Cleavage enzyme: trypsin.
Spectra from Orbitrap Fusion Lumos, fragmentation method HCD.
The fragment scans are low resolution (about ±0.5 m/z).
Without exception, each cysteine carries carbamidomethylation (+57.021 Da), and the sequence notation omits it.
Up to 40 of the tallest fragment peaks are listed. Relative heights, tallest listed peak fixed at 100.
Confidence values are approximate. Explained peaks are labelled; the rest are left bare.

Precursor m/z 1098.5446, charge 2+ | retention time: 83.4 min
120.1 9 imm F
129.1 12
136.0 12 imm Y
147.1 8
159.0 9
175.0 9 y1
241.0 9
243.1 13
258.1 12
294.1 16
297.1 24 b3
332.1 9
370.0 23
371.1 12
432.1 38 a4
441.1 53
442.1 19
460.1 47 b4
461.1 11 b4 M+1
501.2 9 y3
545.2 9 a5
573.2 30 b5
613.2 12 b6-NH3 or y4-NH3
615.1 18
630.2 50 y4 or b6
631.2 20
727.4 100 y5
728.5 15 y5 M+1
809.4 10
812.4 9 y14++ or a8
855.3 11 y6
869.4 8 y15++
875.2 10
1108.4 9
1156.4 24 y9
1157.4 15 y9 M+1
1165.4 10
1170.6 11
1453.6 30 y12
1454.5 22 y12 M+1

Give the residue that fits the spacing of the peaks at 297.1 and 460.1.
The gap equals 163.0 and corresponds to tyrosine (Y), which has a residue mass of 163.1.

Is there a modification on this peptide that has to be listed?
Yes, record cyclisation to pyroglutamate on the N-terminus.

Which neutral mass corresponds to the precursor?
Using (m/z − 1.00728) × 2, the mass is 2195.075 Da.

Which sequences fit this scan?
[Gln->pyro-Glu]-QANYLGLPAEGPFKPEYYR
Match confidence: high, 99%

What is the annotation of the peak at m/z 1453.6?
The annotation at m/z 1453.6 is y12, which stands for the last 12 residues (PAEGPFKPEYYR), charge 1+.